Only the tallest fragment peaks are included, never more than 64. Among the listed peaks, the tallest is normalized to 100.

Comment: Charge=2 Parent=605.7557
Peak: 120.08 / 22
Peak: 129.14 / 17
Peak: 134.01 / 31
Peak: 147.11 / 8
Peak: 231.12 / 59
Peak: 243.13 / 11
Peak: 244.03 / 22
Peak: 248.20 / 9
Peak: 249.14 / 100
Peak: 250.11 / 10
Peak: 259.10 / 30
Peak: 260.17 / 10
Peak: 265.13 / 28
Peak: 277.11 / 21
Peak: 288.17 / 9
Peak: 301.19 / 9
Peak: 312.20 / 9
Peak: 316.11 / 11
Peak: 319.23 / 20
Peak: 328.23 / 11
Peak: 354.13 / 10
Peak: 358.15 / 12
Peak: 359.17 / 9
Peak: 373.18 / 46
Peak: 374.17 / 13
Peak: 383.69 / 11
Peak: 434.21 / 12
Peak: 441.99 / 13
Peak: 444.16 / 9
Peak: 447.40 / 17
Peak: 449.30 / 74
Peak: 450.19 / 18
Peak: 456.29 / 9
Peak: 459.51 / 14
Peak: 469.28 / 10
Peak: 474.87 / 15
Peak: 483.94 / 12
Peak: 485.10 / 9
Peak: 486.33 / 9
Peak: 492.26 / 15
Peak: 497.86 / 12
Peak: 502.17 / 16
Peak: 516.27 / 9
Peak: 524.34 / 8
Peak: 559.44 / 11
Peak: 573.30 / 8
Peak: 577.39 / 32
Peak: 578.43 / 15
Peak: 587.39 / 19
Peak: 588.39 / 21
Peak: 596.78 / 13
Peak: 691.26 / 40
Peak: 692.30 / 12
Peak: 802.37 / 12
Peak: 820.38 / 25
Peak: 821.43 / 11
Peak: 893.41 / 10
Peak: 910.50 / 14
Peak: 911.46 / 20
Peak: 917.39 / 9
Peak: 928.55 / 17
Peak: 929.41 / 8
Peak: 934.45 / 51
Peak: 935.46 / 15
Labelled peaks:
mz,ion
120.08,imm(F)
134.01,y_1
249.14,a_2
259.10,b_2-18
265.13,y_2
277.11,b_2
373.18,b_3-18
449.30,y_4
450.19,y_4 isotope
492.26,a_4
502.17,b_4-18
577.39,y_5
578.43,y_5 isotope
596.78,precursor-18^2+
691.26,y_6
692.30,y_6 isotope
820.38,y_7
821.43,y_7 isotope
934.45,y_8
935.46,y_8 isotope
Suggested sequence: EFNENKPSMD
Probability: 99%
Chemical formula: C50H75N13O20S | Error: -0.3 ppm | Bonds covered: 7 of 9 | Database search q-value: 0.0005 | Source protein: Ig-like, group 2 (Ccel_3406, B8I1Q9) | Location: 219-228 | Measured neutral mass: 1209.497 Da | Residues whose order the peaks leave open: E1-F2, P7-S8

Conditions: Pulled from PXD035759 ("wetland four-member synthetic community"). Experimental condition: organism: Ruminiclostridium cellulolyticum + Desulfovibrio vulgaris + Methanospirillum hungatei + Methanosaeta concilii; strain: H10 + Hildenborough + JF-1 + GP6; material: cells (quad-culture cell pellet); medium: modified VM medium with 10 g/L cellulose. The peptides result from digestion with trypsin. These are HCD spectra acquired on LTQ Orbitrap Elite. Fragment m/z values are accurate only to about 0.5.